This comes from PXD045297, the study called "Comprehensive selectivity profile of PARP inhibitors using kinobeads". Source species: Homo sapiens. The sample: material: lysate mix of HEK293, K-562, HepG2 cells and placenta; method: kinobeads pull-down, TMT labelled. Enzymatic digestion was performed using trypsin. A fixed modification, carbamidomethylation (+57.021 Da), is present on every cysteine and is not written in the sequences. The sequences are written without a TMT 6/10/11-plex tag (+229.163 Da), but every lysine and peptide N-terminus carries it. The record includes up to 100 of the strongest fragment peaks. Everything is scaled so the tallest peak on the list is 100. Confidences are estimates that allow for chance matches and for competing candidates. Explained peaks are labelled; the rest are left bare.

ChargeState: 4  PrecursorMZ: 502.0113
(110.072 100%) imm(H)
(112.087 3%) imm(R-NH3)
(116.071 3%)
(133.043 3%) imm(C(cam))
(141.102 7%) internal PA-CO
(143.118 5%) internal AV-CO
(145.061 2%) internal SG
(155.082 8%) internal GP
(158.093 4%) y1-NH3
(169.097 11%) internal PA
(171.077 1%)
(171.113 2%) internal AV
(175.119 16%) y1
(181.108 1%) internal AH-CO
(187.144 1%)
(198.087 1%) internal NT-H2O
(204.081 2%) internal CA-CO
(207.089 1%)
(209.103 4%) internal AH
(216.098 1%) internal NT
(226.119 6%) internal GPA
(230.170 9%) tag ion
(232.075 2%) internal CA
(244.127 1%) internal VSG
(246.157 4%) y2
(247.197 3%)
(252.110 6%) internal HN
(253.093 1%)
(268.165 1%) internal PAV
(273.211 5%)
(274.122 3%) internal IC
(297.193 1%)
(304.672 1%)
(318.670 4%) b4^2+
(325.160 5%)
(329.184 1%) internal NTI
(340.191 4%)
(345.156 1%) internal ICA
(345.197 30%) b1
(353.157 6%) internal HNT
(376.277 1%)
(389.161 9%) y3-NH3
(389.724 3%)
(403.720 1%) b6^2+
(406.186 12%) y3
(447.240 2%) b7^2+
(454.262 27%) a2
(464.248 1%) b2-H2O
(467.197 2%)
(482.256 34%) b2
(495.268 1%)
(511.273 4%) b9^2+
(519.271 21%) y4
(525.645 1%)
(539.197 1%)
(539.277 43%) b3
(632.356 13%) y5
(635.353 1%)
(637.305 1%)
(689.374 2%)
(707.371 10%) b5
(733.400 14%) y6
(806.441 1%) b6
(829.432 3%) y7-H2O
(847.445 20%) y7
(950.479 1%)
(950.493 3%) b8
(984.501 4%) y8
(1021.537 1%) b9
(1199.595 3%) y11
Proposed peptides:
1) DHGPAVSGAHNTIICAR - confident
Mods: only the fixed ones
Chemical formula: C81[13C]4H138N27[15N]O26S
Mass error: -0.1 ppm
Source protein: ATP-citrate synthase (ACLY, P53396)
Precursor neutral mass: 2004.016 Da
Peptide ends: one end was not made by the enzyme